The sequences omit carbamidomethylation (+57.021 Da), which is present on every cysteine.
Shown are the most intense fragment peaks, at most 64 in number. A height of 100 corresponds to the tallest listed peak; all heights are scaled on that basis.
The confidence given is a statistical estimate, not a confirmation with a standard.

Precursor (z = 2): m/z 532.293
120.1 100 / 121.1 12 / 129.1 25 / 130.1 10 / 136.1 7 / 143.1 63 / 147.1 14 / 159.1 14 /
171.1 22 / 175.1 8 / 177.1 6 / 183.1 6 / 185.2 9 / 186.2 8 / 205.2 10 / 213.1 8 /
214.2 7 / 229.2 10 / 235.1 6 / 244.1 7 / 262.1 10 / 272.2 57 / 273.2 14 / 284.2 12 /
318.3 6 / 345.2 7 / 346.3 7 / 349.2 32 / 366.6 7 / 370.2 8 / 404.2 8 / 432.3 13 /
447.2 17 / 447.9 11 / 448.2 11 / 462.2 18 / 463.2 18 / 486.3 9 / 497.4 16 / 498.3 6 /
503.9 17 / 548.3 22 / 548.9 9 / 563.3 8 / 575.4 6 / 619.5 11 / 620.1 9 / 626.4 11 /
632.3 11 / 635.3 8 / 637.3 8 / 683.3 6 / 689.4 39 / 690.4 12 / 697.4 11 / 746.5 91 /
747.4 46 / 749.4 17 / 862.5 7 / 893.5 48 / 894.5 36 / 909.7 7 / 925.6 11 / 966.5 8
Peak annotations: imm(F) at 120.1; y1-H2O at 129.1; a2 at 143.1; y1 at 147.1; b2 at 171.1; y2-H2O at 244.1; y2 at 262.1; b3 at 318.3; y7²⁺ at 345.2; y3 at 349.2; a5 at 404.2; b5 at 432.3; y9²⁺ at 447.2; y4 at 462.2; y10²⁺ at 503.9; y5 at 575.4; y6 at 632.3; y7 at 689.4; y7 13C at 690.4; b8-H2O at 697.4; y8 at 746.5; y8 13C at 747.4; y9 at 893.5
Assignment: GLFGGGIISDK (0.99)
PTMs: none | Monoisotopic mass: 1062.5710 Da | Share of listed intensity explained: 57% | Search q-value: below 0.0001 | Organism: Nitrosopumilus maritimus | Order not fixed by the main ion series: none

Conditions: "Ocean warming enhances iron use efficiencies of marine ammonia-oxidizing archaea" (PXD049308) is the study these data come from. Species sampled: Nitrosopumilus maritimus SCM1. Sample conditions: strain: SCM1; material: whole cells; medium: trace metal clean medium with 1 mM ammonia. Cleaved with trypsin. Measured on Orbitrap Fusion. Fragment m/z values are accurate only to about 0.5.